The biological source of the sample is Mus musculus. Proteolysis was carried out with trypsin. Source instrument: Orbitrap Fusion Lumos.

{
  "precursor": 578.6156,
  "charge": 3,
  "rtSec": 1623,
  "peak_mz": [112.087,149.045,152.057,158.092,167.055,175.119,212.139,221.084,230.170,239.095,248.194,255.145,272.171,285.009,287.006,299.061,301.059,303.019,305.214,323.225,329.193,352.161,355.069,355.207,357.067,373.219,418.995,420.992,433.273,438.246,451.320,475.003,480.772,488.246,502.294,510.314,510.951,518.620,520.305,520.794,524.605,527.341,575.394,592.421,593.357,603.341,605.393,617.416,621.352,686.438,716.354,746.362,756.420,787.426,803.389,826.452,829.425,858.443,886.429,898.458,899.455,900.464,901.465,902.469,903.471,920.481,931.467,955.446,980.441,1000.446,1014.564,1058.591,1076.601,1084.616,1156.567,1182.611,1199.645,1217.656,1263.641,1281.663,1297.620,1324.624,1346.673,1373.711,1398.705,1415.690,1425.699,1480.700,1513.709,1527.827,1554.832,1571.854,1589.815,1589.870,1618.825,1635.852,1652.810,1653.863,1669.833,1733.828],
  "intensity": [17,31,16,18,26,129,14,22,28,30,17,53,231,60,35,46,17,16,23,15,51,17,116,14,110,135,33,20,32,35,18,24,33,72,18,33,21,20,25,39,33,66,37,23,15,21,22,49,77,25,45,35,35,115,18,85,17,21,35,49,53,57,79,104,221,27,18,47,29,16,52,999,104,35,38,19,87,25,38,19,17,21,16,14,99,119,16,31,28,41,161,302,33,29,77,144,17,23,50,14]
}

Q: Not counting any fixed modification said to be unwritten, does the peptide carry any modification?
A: Yes. Modification list: a TMTpro tag on the N-terminus, phosphorylation on S3 and oxidation on M4.

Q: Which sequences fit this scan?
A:
- [TMTpro]-RRS[Phospho]M[Oxidation]SIDDTPR (prob. 90%)
- [TMTpro]-RRSM[Oxidation]S[Phospho]IDDTPR (prob. 10%)

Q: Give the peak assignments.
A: {"y2": 272.171, "y3": 373.219, "y1": 175.119, "y4": 488.246, "y2-17": 255.145, "b2": 617.416, "y6": 716.354, "b8-98": 1263.641, "a3": 756.420, "y8-64": 886.429, "b3-98": 686.438, "tag ion": 305.214, "y7": 803.389, "y1-17": 158.092, "b8-64": 1297.620, "R-17 immonium": 112.087, "y3-18": 355.207, "prec": 1733.828}

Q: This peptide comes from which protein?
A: Dedicator of cytokinesis protein 7 (Dock7, Q8R1A4), residues 178 to 188.

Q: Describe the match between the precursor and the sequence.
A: Referenced to the computed m/z of 578.6157, the error is -0.1 ppm.

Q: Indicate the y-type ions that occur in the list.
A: y1, y2, y3, y4, y6 and y7.

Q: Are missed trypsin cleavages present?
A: Cleavage was missed after R1 and R2, for a total of 2.